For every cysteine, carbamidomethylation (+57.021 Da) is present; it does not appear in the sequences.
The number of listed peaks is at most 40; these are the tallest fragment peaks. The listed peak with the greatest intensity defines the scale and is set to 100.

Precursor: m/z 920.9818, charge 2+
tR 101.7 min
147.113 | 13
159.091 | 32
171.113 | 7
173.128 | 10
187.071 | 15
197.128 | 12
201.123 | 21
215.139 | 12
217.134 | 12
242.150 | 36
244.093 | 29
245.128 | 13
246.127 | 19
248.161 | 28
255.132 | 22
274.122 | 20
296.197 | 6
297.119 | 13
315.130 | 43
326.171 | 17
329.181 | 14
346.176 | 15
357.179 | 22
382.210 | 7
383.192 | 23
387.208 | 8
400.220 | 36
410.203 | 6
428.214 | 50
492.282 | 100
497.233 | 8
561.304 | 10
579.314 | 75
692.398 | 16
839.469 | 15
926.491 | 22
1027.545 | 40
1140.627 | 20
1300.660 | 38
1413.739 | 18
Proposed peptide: ADAGLICITSFISPFTK, 98%
Modifications: only the fixed ones
Calculated mass: 1839.9441 Da
Precursor error: +2.7 ppm
Share of listed intensity explained: 86%
Bond coverage: 13 of 16
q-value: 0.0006
Protein: 3'-phosphoadenosine 5'-phosphosulfate synthase 2 (PAPSS2, A0A3Q2HJZ9)
Location: 111-127
Taxon: Equus caballus
Observed mass: 1839.949 Da
Termini: one end was not made by the enzyme
Order not fixed by the main ion series: A1-D2, A3-G4, P14-F15
Assigned peaks: 147.113 [y1], 248.161 [y2], 492.282 [y4], 579.314 [y5], 692.398 [y6], 839.469 [y7], 926.491 [y8], 1027.545 [y9], 1140.627 [y10], 1300.660 [y11], 1413.739 [y12], 187.071 [b2], 315.130 [b4], 428.214 [b5], 561.304 [y5-H2O], 297.119 [b4-H2O], 410.203 [b5-H2O], 400.220 [a5], 171.113 [internal-GL], 173.128 [internal-IS-CO], 197.128 [internal-IT-H2O], 201.123 [internal-IS], 215.139 [internal-IT], 217.134 [internal-PF-CO], 242.150 [internal-AGL], 244.093 [internal-DAG], 245.128 [internal-PF], 246.127 [internal-IC-CO], 274.122 [internal-IC], 346.176 [internal-PFT], 357.179 [internal-DAGL], 387.208 [internal-LIC]

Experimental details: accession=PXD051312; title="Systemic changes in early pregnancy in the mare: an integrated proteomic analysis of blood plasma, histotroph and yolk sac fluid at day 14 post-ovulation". The material is from Equus caballus. Protein cleavage by trypsin. Which fragmentation method? HCD.